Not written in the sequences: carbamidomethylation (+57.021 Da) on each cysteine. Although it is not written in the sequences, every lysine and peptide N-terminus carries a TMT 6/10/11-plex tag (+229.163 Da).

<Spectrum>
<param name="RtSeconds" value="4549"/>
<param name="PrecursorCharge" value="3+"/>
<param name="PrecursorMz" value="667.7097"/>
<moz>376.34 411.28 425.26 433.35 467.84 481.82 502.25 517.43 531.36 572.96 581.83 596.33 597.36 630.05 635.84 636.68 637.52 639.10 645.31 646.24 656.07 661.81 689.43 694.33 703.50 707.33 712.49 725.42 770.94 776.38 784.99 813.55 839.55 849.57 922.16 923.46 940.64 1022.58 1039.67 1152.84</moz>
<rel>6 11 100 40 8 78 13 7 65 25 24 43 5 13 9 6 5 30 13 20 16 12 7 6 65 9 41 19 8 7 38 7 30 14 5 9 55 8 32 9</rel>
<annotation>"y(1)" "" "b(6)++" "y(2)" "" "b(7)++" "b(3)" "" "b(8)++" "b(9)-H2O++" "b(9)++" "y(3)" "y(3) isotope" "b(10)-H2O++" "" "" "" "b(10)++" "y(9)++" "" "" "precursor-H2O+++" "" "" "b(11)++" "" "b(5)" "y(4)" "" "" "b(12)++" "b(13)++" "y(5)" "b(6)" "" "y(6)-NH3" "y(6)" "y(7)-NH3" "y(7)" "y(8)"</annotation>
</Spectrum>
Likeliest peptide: SGQPIHIVTNEYGK - very high, 99%
Formula: C84[13C]8H147N21[15N]2O26
Theoretical neutral mass: 2000.1097 Da
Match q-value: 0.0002
Protein's organism: Paratrimastix pyriformis
Precursor neutral mass: 2000.107 Da

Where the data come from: The sample was taken from Paratrimastix pyriformis. Recorded for this sample: material: cells; tmt channels: differential centrifugation subcellular fractions (LOPIT). Proteins were subjected to digestion with trypsin. The instrument in this experiment was Orbitrap Fusion; ions were fragmented by CID. Fragment m/z values are accurate only to about 0.5.